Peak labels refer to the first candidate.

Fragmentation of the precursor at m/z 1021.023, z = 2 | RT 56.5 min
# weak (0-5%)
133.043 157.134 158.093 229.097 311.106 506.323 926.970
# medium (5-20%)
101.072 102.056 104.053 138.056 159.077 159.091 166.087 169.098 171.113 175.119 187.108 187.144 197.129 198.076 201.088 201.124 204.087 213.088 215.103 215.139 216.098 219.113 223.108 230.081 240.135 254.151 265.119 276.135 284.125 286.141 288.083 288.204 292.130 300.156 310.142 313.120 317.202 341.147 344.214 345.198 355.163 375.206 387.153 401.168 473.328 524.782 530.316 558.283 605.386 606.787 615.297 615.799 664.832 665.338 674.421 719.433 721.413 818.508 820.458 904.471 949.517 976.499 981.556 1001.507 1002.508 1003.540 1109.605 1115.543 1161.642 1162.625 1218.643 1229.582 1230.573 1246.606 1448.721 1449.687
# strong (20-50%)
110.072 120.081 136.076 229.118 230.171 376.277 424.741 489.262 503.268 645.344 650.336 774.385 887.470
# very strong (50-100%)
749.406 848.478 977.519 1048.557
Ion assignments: 102.056: immonium E | 120.081: immonium F | 166.087: y1 | 223.108: y2 | 230.171: whole tag | 286.141: internal IGD | 288.083: internal GDD | 300.156: internal VEA | 317.202: b1 | 387.153: internal GDDV | 401.168: internal IGDD | 503.268: b3 | 650.336: b4 | 721.413: a5 | 749.406: b5 | 848.478: b6 | 949.517: a7 | 977.519: b7 | 1048.557: b8 | 1161.642: b9 | 1448.721: b12
First choice: (tmt)-SADFVVEAIGDDVGTLGF [high]
Calculated monoisotopic mass: 2040.0254 Da; Backbone bonds with an ion: 11 of 17; Protein: Filamin-A (FLNA, P21333); Location: 594-611; Observed mass: 2040.031 Da; Specificity: one end was not made by the enzyme; Order not fixed by the main ion series: A2-D3, G10-D12, V13-L16

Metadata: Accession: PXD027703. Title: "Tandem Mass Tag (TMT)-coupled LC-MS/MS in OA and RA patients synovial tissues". Organism of origin: Homo sapiens. Sample conditions: run type: fraction series; material: synovial tissue; mixed groups: rheumatoid arthritis pools and osteoarthritis pools; extract: high pH reversed-phase peptide fraction. enzyme=trypsin. MS instrument: Q Exactive | fragmentation: HCD.